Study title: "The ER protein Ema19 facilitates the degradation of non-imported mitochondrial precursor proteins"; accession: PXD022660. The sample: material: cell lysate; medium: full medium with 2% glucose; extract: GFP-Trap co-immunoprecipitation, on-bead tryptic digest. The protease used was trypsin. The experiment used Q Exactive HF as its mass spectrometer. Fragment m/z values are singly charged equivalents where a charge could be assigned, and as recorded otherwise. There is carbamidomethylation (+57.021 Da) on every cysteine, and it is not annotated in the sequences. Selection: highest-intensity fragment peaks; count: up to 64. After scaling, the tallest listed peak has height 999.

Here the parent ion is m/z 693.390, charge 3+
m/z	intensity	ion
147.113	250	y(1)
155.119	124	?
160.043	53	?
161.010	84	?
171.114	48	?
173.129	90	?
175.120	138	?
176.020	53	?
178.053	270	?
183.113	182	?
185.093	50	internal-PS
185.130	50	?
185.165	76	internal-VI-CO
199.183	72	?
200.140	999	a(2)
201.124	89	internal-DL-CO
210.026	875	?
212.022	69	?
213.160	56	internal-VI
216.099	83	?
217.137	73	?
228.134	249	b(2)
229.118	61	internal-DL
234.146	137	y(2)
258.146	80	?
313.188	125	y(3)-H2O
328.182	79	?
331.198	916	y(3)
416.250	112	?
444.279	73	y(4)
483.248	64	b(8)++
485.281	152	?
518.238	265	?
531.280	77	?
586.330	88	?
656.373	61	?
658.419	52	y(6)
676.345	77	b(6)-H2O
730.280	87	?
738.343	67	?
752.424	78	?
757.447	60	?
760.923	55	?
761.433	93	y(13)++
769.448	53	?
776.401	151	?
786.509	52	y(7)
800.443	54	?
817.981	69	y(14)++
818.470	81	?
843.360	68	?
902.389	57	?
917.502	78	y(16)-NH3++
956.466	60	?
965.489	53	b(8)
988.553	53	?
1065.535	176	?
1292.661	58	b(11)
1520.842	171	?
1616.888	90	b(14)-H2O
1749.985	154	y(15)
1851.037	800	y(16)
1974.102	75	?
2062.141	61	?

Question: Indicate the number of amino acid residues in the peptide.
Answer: Its length is 18 residues.

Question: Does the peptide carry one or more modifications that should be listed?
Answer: No, there is none to report.

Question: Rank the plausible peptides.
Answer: NITDLHRDVIDKLTIPSK - confident, 99%